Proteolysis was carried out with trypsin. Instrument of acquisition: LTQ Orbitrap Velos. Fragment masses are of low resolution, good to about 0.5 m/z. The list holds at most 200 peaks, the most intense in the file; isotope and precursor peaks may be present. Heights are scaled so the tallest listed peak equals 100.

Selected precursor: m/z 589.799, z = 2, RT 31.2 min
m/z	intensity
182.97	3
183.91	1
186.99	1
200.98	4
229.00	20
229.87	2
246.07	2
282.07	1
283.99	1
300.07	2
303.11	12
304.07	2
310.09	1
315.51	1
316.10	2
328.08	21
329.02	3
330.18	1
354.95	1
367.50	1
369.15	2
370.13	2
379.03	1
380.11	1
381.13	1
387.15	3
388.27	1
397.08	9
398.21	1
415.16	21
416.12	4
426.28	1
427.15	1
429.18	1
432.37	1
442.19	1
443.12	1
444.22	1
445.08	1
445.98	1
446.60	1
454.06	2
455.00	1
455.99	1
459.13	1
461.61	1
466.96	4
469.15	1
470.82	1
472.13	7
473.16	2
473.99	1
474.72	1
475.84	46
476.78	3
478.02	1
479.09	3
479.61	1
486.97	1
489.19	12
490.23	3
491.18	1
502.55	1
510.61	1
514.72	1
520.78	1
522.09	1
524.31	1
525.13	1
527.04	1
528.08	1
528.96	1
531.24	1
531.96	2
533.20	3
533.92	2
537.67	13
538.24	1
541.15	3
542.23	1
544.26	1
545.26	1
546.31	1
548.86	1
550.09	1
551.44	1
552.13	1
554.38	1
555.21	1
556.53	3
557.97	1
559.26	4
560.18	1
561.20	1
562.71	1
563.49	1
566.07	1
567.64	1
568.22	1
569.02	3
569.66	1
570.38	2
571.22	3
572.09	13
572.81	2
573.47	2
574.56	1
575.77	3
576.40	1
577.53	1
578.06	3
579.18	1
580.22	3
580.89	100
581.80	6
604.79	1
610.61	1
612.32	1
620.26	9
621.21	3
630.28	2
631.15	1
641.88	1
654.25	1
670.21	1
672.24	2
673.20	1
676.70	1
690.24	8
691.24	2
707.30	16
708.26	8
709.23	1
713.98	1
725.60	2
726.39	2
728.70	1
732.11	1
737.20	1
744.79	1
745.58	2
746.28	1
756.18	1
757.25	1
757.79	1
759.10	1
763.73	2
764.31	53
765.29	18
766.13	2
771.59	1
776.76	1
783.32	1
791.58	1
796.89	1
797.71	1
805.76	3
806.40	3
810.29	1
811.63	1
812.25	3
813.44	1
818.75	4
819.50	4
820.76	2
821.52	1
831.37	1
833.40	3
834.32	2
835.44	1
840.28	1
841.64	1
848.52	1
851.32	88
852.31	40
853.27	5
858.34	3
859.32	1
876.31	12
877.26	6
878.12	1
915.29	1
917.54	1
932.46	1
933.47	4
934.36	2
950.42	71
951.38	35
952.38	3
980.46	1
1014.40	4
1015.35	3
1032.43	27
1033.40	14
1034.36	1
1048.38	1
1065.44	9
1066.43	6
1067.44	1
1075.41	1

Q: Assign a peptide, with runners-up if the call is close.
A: IDVSGSMWGVK - 99%

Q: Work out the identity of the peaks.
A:
580.89  p-H2O++
851.32  y8
950.42  y9
764.31  y7
475.84  y9++
852.31  y8 iso1
951.38  y9 iso1
1032.43  b10
328.08  b3
415.16  b4
229.00  b2
765.29  y7 iso1
707.30  y6
1033.40  b10 iso1
489.19  y4
876.31  b8
303.11  y3
1065.44  y10
397.08  b4-H2O
620.26  y5
708.26  y6 iso1
472.13  b5
877.26  b8 iso1
1066.43  y10 iso1
1014.40  b10-H2O
200.98  a2
559.26  b6
416.12  b4 iso1
858.34  b8-H2O
533.20  y10++
541.15  b6-H2O
833.40  y8-H2O
387.15  a4
490.23  y4 iso1
1015.35  b10-H2O iso1
621.21  y5 iso1
672.24  b7-H2O
473.16  b5 iso1
834.32  y8-H2O iso1
560.18  b6 iso1
859.32  b8-H2O iso1
398.21  b4-H2O iso1
673.20  b7-H2O iso1
542.23  b6-H2O iso1

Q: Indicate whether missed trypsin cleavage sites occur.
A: No missed cleavages.

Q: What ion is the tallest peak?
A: The m/z 580.89 peak is p-H2O++, meaning the whole peptide after loss of water.

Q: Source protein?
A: Inter-alpha-trypsin inhibitor heavy chain H2 (ITIH2, P19823), residues 315 to 325.

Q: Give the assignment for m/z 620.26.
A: m/z 620.26: y5, the last 5 residues (MWGVK), charge 1+.